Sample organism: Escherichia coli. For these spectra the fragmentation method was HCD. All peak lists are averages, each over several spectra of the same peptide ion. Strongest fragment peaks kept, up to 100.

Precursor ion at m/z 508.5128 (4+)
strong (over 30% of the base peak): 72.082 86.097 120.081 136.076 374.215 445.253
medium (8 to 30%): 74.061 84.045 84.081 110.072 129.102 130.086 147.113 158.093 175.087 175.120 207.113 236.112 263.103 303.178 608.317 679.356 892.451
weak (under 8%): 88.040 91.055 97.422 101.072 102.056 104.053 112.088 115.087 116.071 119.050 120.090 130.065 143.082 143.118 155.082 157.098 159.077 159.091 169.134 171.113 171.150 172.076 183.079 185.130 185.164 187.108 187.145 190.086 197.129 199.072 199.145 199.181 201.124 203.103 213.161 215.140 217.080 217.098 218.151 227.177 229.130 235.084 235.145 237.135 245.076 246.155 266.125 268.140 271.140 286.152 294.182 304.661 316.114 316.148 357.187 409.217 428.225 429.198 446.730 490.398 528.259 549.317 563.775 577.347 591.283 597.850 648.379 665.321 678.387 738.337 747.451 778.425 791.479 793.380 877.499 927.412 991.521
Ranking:
  DFN[+0.9840]EALVHQVVVAYAAGAR (very strong)
Formula: C91H139N25O28; Theoretical neutral mass: 2030.0221 Da; Organism: Escherichia coli; Order not fixed by the main ion series: D1-F2, N3-H8, Q9-V10
Fragment annotation:
72.08,V immonium
84.05,E-H2O immonium
86.10,L/I immonium
88.04,a1
101.07,Q immonium
102.06,E immonium
110.07,H immonium
112.09,R-NH3 immonium
115.09,internal-AA-CO
120.08,F immonium
136.08,Y immonium
143.08,internal-AA
143.12,internal-VA-CO
158.09,y1-NH3
171.11,internal-VA
171.15,internal-VV-CO
175.12,y1
185.13,internal-AL
185.16,internal-LV-CO
199.15,internal-VV
213.16,internal-LV
217.08,internal-N[+0.9840]E-CO
229.13,y2-NH3
237.14,internal-VH
245.08,internal-N[+0.9840]E
246.16,y2
263.10,b2
266.13,internal-HQ
271.14,internal-AAGA
286.15,y3-NH3
303.18,y3
304.66,y6^2
316.11,internal-N[+0.9840]EA
357.19,y4-NH3
374.22,y4
428.23,y5-NH3
429.20,internal-N[+0.9840]EAL
445.25,y5
591.28,y6-NH3
608.32,y6
679.36,y7
778.43,y8
877.50,y9
927.41,b8